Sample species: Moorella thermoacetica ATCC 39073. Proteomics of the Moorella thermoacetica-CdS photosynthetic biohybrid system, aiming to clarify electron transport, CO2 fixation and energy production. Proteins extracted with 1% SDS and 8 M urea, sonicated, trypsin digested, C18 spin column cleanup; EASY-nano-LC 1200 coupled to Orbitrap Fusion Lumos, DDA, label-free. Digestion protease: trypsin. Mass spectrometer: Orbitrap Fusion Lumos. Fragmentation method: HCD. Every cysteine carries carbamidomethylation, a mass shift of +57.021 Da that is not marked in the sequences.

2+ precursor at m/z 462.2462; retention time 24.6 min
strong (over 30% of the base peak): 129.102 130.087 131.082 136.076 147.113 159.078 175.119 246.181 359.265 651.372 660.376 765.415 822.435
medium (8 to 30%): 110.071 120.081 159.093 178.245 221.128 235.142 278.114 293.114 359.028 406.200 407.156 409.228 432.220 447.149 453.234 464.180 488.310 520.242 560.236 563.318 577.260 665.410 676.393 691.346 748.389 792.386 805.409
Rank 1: TGNYELVK
ID confidence: confident
Close rivals: none close
Chemical formula: C41H66N10O14; Monoisotopic mass: 922.4760 Da; Matched intensity: 67%; Cleavages seen: 7 of 7; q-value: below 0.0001
Peak identities:
ion	m/z
y7	822.435
y1	147.113
y6	765.415
imm Y	136.076
y5	651.372
b2	159.078
y1-H2O	129.102
y1-NH3	130.087
a2	131.082
y2	246.181
y3	359.265
int NYE	407.156
y4	488.310
y7-NH3	805.409
int YE	293.114
int YEL	406.200
int NY	278.114
int NYEL	520.242
y6-NH3	748.389
int GNYE	464.180